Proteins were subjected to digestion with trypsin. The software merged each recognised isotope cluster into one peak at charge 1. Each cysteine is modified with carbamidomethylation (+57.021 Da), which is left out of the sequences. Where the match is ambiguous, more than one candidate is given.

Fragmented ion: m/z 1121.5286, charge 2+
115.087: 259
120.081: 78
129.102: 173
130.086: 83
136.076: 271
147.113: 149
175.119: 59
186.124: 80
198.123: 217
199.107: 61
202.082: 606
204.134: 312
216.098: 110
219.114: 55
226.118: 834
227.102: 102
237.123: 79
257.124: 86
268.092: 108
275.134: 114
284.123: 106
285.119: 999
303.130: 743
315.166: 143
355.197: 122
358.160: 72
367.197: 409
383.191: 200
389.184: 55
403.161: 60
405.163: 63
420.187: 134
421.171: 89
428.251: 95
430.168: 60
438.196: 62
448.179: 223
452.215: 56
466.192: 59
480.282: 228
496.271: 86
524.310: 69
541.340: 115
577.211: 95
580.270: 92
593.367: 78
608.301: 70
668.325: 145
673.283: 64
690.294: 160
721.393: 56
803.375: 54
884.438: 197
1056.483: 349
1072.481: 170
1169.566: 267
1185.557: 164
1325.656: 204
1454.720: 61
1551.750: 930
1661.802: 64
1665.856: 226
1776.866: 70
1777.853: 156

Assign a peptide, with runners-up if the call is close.
1. SNTYPQPEGVLGDCMLLYGK	99%

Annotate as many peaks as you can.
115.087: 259 none
120.081: 78 none
129.102: 173 y1-18
130.086: 83 y1-17
136.076: 271 imm Y
147.113: 149 y1
175.119: 59 none
186.124: 80 y2-18
198.123: 217 PQ-28 internal
199.107: 61 PE-28 internal
202.082: 606 b2
204.134: 312 y2
216.098: 110 NT internal
219.114: 55 none
226.118: 834 PQ internal
227.102: 102 PE internal
237.123: 79 none
257.124: 86 none
268.092: 108 none
275.134: 114 a3
284.123: 106 PEG internal
285.119: 999 b3-18
303.130: 743 b3
315.166: 143 none
355.197: 122 none
358.160: 72 none
367.197: 409 y3
383.191: 200 PEGV internal
389.184: 55 YPQ internal
403.161: 60 none
405.163: 63 CML internal
420.187: 134 none
421.171: 89 none
428.251: 95 none
430.168: 60 none
438.196: 62 a4
448.179: 223 b4-18
452.215: 56 PQPE internal
466.192: 59 b4
480.282: 228 y4
496.271: 86 none
524.310: 69 none
541.340: 115 none
577.211: 95 none
580.270: 92 none
593.367: 78 y5
608.301: 70 PQPEGV internal
668.325: 145 none
673.283: 64 none
690.294: 160 none
721.393: 56 none
803.375: 54 none
884.438: 197 y7
1056.483: 349 y9
1072.481: 170 none
1169.566: 267 y10
1185.557: 164 none
1325.656: 204 y12
1454.720: 61 none
1551.750: 930 y14
1661.802: 64 y15-18
1665.856: 226 none
1776.866: 70 y16
1777.853: 156 none